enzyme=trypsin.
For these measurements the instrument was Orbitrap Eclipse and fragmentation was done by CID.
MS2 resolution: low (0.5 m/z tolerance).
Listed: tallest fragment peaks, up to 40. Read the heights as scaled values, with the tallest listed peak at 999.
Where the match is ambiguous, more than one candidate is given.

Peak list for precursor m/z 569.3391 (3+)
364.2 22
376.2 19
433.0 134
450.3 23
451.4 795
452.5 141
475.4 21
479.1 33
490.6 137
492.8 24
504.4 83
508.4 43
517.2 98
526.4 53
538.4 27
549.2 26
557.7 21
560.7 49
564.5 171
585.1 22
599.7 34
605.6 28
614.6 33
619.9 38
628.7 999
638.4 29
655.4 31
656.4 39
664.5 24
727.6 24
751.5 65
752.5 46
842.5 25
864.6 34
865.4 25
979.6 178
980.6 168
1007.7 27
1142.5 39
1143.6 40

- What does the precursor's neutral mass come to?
  Taking the proton mass 1.00728 off the m/z and then multiplying by 3 gives 1704.995 Da.

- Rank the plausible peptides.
  (tmtpro)-FADLLDYIK(tmtpro)
ID confidence: 99%
Not ruled out: -

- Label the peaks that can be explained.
  451.4 is y_1, 564.5 is y_2, 727.6 is y_3, 842.5 is y_4, 638.4 is b_3, 751.5 is b_4, 864.6 is b_5, 433.0 is b_5^2, 979.6 is b_6, 490.6 is b_6^2, 1142.5 is b_7, 628.7 is b_8^2, 452.5 is y_1+i

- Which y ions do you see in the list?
  y1, y2, y3 and y4.

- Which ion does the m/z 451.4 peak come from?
  The m/z 451.4 peak is y_1, meaning the last residue (K), charge 1+.

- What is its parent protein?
  Hypoxanthine-guanine phosphoribosyltransferase (Hprt1, P00493), residues 75 to 83.

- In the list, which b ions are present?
  b3, b4, b5, b6, b7 and b8.